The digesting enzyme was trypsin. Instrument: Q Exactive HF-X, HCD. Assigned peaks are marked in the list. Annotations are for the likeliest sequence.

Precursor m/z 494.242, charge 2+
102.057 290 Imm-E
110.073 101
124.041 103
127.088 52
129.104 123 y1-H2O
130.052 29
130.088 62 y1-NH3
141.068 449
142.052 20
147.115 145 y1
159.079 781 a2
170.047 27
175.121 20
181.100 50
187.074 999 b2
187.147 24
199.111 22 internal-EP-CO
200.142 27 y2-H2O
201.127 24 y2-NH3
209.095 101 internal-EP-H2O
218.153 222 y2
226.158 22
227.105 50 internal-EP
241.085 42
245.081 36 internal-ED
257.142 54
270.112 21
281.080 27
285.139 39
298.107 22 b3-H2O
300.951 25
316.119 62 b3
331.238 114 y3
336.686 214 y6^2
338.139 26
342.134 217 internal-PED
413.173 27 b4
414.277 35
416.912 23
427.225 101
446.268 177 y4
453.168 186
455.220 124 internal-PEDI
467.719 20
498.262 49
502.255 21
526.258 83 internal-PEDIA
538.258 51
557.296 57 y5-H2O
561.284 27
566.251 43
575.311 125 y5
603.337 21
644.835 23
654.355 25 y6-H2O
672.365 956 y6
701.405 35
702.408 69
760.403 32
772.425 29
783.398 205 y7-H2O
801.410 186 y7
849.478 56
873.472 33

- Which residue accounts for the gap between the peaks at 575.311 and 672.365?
  Observed difference: 97.054. Matching residue: proline (P). Residue mass: 97.053.

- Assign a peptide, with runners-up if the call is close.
  GEEPEDIAK
Probability: 99%

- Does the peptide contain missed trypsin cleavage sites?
  There are none.